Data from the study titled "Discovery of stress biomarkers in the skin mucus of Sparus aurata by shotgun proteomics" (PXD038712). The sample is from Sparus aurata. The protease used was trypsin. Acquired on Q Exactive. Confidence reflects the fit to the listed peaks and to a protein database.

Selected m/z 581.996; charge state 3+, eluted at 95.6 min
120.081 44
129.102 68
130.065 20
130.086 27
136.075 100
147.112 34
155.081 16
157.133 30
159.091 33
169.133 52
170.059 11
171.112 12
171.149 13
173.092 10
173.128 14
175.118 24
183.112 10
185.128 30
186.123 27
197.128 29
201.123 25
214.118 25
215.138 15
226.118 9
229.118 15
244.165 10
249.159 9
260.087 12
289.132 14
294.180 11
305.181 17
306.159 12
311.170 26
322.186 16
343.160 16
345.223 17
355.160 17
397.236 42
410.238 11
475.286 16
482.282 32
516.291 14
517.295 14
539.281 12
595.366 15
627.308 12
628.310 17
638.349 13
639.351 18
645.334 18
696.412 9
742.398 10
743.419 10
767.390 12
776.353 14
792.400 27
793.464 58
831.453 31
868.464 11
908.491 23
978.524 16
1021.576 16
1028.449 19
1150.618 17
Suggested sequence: LAPVNVEIDPTIHGIR, 99%
Explained intensity: 27%
Bond coverage: 10 of 15
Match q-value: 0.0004
From protein: Keratin, type II cytoskeletal 8-like (LOC115583920, A0A671XHD7)
Protein positions: 142-157
Organism: Sparus aurata
Peak identities: y(1) (175.118), y(3) (345.223), y(4) (482.282), y(5) (595.366), y(6) (696.412), y(7) (793.464), y(7)^2 (397.236), y(8) (908.491), y(9) (1021.576), y(10) (1150.618), b(2) (185.128), a(2) (157.133), int(PVN) (311.170), int(NVE) (343.160), int(PVNV) (410.238), int(PVNVE) (539.281)